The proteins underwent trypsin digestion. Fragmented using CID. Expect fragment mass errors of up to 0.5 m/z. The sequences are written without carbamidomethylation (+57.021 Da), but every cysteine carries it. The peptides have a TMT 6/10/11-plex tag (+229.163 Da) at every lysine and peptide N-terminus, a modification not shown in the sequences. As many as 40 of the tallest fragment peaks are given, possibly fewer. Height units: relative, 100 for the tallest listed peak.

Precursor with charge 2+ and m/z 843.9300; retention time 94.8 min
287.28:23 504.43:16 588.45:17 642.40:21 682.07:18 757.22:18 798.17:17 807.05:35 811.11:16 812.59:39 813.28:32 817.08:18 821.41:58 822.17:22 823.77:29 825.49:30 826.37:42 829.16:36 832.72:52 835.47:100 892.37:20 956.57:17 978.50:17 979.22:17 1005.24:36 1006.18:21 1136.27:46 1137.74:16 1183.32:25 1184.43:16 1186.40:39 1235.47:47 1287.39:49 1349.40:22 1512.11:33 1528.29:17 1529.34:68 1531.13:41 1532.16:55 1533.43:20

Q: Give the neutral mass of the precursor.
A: The m/z less the proton mass (1.00728), all multiplied by 2, is 1685.845 Da.

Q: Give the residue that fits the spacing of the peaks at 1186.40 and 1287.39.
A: The gap is 100.99, which matches threonine (T), residue mass 101.05.

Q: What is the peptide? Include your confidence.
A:
1. GLTSSCGLMVNYR (99%)

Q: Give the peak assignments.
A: [(1287.39, "y11"), (1235.47, "b10"), (1136.27, "b9"), (1186.40, "y10"), (1005.24, "b8"), (287.28, "b1"), (1349.40, "b11"), (1006.18, "b8 13C"), (892.37, "b7"), (682.07, "y5"), (817.08, "b6-H2O"), (588.45, "b4")]

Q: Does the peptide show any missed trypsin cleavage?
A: None present.